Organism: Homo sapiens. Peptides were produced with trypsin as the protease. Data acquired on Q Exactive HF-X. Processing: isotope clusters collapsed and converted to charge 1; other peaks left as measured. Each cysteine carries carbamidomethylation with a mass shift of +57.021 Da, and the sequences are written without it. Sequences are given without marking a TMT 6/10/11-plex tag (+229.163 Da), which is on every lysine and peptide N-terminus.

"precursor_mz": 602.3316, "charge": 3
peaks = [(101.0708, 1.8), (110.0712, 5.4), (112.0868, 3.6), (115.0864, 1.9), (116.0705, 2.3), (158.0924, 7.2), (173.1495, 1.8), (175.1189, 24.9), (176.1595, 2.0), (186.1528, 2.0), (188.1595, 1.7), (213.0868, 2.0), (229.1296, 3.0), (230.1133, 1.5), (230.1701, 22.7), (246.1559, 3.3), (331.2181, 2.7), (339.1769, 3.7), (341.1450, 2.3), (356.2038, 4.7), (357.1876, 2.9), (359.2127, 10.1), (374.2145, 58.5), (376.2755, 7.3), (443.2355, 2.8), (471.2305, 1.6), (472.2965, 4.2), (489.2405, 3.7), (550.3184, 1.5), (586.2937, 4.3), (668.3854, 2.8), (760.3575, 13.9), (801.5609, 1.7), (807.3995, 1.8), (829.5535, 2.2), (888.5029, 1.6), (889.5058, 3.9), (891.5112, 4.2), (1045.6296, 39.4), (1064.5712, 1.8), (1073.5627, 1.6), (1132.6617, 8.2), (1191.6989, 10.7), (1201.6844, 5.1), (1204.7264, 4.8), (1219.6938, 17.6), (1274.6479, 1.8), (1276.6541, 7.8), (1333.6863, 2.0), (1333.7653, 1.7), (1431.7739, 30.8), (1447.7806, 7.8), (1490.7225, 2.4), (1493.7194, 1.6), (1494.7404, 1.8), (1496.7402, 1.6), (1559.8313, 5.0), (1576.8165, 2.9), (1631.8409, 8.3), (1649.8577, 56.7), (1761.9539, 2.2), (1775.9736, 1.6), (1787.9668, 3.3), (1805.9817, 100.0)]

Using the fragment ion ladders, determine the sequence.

For the precursor at m/z 602.3316 in charge state 3+, the neutral mass is 1803.973 Da.

y-ion ladder, read starting at the C-terminus, from H2O plus a proton (19.018):
y1 175.1189: +156.1011 = R
y2 246.1559: +71.0370 = A
y3 374.2145: +128.0586 = Q
y4 489.2405: +115.0260 = maybe D
y5 586.2937: +97.0532 = P
y7 760.3575: +174.0638 = maybe S + S
y 1333.6863: +573.3288 = a gap of unknown composition
Intact peptide (MH+) less the final y ion: 471.29 = a gap consistent with E + L/I, after taking off the terminal +229.16

The b series goes from the N-terminus, and its starting value is a proton (1.007):
b1 359.2127: +358.2054 = E with the terminal +229.16
b2 472.2965: +113.0838 = L/I
b3 829.5535: +357.2570 = K(+229.16)
b5 1045.6296: +216.0761 = a gap consistent with D + T, or E + S
b6 1132.6617: +87.0321 = S
b7 1219.6938: +87.0321 = S
b9 1431.7739: +212.0801 = a gap consistent with D + P
b10 1559.8313: +128.0574 = Q
What remains between the final b ion and the whole peptide (MH+, less water)? 227.14 = a gap consistent with A + R, or L/I + N, or Q + V

So far the sequence reads ELK(216.0761 Da)SSP(115.0260 Da)QAR, with masses in place of the unread parts. Mass does not tell L from I, so L stands for either.

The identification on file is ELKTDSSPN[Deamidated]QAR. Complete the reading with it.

216.0761: TD, 216.075 by calculation
115.0260: N[Deamidated], 115.027 by calculation
Whole peptide: calculated 1803.973 Da, measured 1803.973.

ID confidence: 99%
Interpreted peaks:
101.0708  Q immonium
112.0868  R-NH3 immonium
158.0924  y1-NH3
175.1189  y1
213.0868  int(PN[Deamidated])
229.1296  y2-NH3
230.1701  tag ion
246.1559  y2
331.2181  a1
341.1450  int(PN[Deamidated]Q)
356.2038  y3-H2O
357.1876  y3-NH3
359.2127  b1
374.2145  y3
471.2305  y4-H2O
472.2965  b2
489.2405  y4
586.2937  y5
760.3575  y7
801.5609  a3
829.5535  b3
1045.6296  b5
1132.6617  b6
1191.6989  a7
1201.6844  b7-H2O
1219.6938  b7
1333.6863  y10
1431.7739  b9
1559.8313  b10